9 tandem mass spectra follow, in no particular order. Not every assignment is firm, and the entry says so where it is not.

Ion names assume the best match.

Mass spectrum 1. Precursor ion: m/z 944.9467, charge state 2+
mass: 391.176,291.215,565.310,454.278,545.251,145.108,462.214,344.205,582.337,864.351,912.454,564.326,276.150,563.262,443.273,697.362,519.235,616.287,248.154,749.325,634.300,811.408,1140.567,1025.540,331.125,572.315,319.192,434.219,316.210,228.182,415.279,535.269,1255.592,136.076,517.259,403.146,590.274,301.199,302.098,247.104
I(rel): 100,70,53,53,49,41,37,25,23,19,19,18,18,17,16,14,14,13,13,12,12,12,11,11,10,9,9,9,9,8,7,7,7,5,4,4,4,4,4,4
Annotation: {"y1": 291.215, "y2": 454.278, "y3": 582.337, "y4": 697.362, "y5": 811.408, "y6": 912.454, "y7": 1025.540, "y8": 1140.567, "y9": 1255.592, "b1": 276.150, "b2": 391.176, "b3": 462.214, "b4": 563.262, "b5": 634.300, "b6": 749.325, "b7": 864.351, "y3-H2O": 564.326, "y3-NH3": 565.310, "b4-H2O": 545.251, "b5-H2O": 616.287, "a1": 248.154, "a3": 434.219, "a4": 535.269, "int AN[Deamidated]D": 302.098, "int TND": 331.125, "int TAN[Deamidated]D": 403.146, "immonium Y": 136.076, "tag ion": 145.108}
Peptide: [iTRAQ4plex]-MDATAN[Deamidated]DITNDQYK[iTRAQ4plex] - 0.99
Elemental formula: C73[13C]6H125N19[15N]2O30S | Mass error: +1.3 ppm

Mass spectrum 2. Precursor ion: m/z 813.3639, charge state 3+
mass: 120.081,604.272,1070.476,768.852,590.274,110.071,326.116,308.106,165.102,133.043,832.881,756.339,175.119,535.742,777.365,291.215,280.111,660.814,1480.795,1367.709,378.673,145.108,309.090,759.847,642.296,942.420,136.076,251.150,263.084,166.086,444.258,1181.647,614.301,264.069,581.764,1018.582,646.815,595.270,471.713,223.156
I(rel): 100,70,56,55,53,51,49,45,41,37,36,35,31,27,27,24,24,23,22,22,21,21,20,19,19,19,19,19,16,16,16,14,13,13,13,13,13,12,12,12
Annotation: {"y1": 166.086, "y2": 326.116, "b5": 642.296, "b6": 756.339, "b6++": 378.673, "b7": 942.420, "b7++": 471.713, "b8": 1070.476, "b8++": 535.742, "b9++": 604.272, "b10++": 660.814, "b12++": 768.852, "b13++": 832.881, "y2-H2O": 308.106, "b9-H2O++": 595.270, "b12-H2O++": 759.847, "a5": 614.301, "int HI-CO": 223.156, "int HI": 251.150, "immonium H": 110.071, "immonium F": 120.081, "immonium C(cam)": 133.043, "tag ion": 145.108}
Peptide: [iTRAQ4plex]-EGSSHNWQHITDQIGMFC[Carbamidomethyl]F - 0.99
Elemental formula: C104[13C]3H152N29[15N]O32S2 | Mass error: -0.1 ppm

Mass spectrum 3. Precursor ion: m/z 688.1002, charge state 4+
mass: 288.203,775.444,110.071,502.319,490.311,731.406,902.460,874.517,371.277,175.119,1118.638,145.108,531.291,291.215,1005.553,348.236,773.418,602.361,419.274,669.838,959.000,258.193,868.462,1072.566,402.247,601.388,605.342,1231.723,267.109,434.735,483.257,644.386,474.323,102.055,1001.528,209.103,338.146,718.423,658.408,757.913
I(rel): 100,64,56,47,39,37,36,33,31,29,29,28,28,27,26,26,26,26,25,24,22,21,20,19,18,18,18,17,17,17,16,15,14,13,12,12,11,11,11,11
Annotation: {"y1": 175.119, "y2": 288.203, "y5": 602.361, "y6": 731.406, "y7": 868.462, "y7++": 434.735, "b2": 402.247, "b3": 531.291, "b5": 773.418, "b6": 902.460, "b7": 1001.528, "b8": 1072.566, "b10++": 669.838, "int AH": 209.103, "int HE": 267.109, "int AHE": 338.146, "immonium E": 102.055, "immonium H": 110.071, "tag ion": 145.108}
Peptide: K[iTRAQ4plex]EELEEVAHELAETEHENTVLR - 0.98
Elemental formula: C114[13C]3H189N32[15N]O43 | Mass error: +1.1 ppm

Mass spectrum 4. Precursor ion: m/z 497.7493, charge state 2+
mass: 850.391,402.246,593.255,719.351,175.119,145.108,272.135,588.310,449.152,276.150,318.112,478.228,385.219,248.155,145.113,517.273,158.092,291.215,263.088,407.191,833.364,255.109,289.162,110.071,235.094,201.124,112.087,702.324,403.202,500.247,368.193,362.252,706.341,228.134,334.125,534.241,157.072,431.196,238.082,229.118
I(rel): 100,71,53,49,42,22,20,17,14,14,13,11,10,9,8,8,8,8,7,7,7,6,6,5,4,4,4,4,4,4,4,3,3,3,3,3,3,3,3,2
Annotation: {"y1": 175.119, "y2": 289.162, "y3": 402.246, "y4": 517.273, "y5": 588.310, "y6": 719.351, "b1": 276.150, "b2": 407.191, "b3": 478.228, "b4": 593.255, "b5": 706.341, "y1-NH3": 158.092, "y2-NH3": 272.135, "y3-NH3": 385.219, "y4-NH3": 500.247, "y6-NH3": 702.324, "a1": 248.155, "int DI-CO": 201.124, "int IN": 228.134, "int DI": 229.118, "int MAD": 318.112, "int MADI": 431.196, "immonium R-NH3": 112.087, "tag ion": 145.108}
Peptide: [iTRAQ4plex]-MMADINR - 0.99
Elemental formula: C37[13C]3H71N12[15N]O12S2 | Mass error: -1.7 ppm

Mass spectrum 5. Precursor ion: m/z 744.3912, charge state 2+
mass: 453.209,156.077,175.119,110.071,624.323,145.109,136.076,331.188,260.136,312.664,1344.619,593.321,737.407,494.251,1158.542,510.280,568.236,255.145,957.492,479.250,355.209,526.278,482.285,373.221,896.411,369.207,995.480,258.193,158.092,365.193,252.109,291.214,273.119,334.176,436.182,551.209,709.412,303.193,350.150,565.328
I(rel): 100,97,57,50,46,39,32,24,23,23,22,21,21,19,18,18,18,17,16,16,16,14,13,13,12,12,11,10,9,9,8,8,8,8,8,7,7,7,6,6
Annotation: {"y1": 156.077, "y2": 255.145, "b1": 260.136, "b2": 373.221, "b3": 510.280, "b4": 624.323, "b5": 737.407, "b5++": 369.207, "b7": 957.492, "b7++": 479.250, "b2-H2O": 355.209, "a3": 482.285, "a5": 709.412, "int HN": 252.109, "int IYG": 334.176, "int IHN": 365.193, "immonium H": 110.071, "immonium Y": 136.076, "tag ion": 145.109}
Peptide: [iTRAQ4plex]-DIHNIYGLYVH - 0.99
Elemental formula: C67[13C]3H102N17[15N]O18 | Mass error: -0.8 ppm

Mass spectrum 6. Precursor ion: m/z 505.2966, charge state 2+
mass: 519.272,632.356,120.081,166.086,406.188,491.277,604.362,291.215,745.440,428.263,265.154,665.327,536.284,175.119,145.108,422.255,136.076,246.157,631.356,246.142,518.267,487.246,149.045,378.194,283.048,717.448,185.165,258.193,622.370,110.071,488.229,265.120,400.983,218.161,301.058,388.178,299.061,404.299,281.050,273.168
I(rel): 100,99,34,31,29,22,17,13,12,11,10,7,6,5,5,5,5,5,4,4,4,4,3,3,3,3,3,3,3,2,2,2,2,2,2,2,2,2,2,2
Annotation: {"y1": 166.086, "y2": 265.154, "b1": 246.157, "b2": 406.188, "b3": 519.272, "b4": 632.356, "b5": 745.440, "b2-H2O": 388.178, "a1": 218.161, "a2": 378.194, "a3": 491.277, "a4": 604.362, "a5": 717.448, "immonium F": 120.081, "tag ion": 145.108}
Peptide: [iTRAQ4plex]-TC[Carbamidomethyl]LLIVF - 0.99
Elemental formula: C45[13C]3H80N9[15N]O11S | Mass error: -1.3 ppm

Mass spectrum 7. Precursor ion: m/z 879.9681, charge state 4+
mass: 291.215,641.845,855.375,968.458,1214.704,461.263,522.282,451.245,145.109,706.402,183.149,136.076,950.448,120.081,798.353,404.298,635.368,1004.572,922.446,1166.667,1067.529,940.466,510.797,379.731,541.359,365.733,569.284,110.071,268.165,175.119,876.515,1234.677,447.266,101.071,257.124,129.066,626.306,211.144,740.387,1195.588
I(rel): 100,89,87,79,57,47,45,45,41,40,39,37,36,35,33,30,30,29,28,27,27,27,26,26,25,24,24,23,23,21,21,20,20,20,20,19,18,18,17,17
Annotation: {"y1": 291.215, "y2": 404.298, "y3": 541.359, "y9": 1166.667, "b4++": 379.731, "b5++": 461.263, "b6++": 510.797, "b8++": 641.845, "immonium Q": 101.071, "immonium H": 110.071, "immonium F": 120.081, "immonium Y": 136.076, "tag ion": 145.109}
Peptide: [iTRAQ4plex]-K[iTRAQ4plex]GHFYVFDVLDQDGN[Deamidated]IVNPSEIQAHLK[iTRAQ4plex] - 0.35 or [iTRAQ4plex]-K[iTRAQ4plex]GHFYVFDVLDQDGNIVNPSEIQAHLK[iTRAQ4plex] as its M+1 isotope - 0.25 or [iTRAQ4plex]-K[iTRAQ4plex]GHFYVFDVLDQ[Deamidated]DGNIVNPSEIQAHLK[iTRAQ4plex] - 0.15 or [iTRAQ4plex]-K[iTRAQ4plex]GHFYVFDVLDQDGNIVN[Deamidated]PSEIQAHLK[iTRAQ4plex] - 0.10

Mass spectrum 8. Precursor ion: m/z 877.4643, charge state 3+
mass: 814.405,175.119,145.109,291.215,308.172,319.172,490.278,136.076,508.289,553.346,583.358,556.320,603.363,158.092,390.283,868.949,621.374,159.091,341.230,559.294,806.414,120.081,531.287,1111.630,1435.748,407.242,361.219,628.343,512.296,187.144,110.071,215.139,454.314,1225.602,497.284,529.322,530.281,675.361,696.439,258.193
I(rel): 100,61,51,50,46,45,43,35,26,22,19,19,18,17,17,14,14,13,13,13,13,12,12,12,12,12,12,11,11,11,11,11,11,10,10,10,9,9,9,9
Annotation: {"y1": 291.215, "y2": 390.283, "y3": 553.346, "y7": 1111.630, "y7++": 556.320, "b1": 308.172, "b2": 407.242, "b3": 508.289, "b4": 621.374, "b3-H2O": 490.278, "b4-H2O": 603.363, "int N[Deamidated]GK[iTRAQ4plex]N": 559.294, "immonium Y": 136.076, "tag ion": 145.109}
Peptide: [iTRAQ4plex]-YVTLIYTNYEN[Deamidated]GK[iTRAQ4plex]NDYVK[iTRAQ4plex] - 0.75 or [iTRAQ4plex]-YVTLIYTNYENGK[iTRAQ4plex]NDYVK[iTRAQ4plex] as its M+1 isotope - 0.10

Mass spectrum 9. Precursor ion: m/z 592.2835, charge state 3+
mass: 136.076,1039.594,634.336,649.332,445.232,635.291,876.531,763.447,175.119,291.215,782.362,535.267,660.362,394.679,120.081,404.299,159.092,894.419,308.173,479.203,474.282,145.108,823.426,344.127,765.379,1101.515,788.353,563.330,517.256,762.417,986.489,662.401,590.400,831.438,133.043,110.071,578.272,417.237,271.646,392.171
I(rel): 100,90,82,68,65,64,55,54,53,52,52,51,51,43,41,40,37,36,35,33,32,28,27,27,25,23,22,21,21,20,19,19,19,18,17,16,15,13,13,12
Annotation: {"y1": 175.119, "y3": 474.282, "y4": 660.362, "y5": 823.426, "y6": 986.489, "y7": 1101.515, "b1": 308.173, "b2": 445.232, "b3++": 271.646, "b5": 788.353, "b5++": 394.679, "a2": 417.237, "int PMD": 344.127, "immonium H": 110.071, "immonium Y": 136.076, "immonium W": 159.092, "tag ion": 145.108}
Peptide: [iTRAQ4plex]-YHPMDYYWWLR as its M+1 isotope - 0.99
Elemental formula: C85[13C]3H112N19[15N]O18S

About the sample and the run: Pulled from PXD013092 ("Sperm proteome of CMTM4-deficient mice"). This one is from Mus musculus. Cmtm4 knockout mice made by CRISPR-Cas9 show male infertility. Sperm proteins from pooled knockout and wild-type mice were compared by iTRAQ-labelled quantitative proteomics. Sample details: material: sperm; itraq mix: Cmtm4 knockout and wild type. Digestion of the proteins employed trypsin. These spectra were measured on Q Exactive.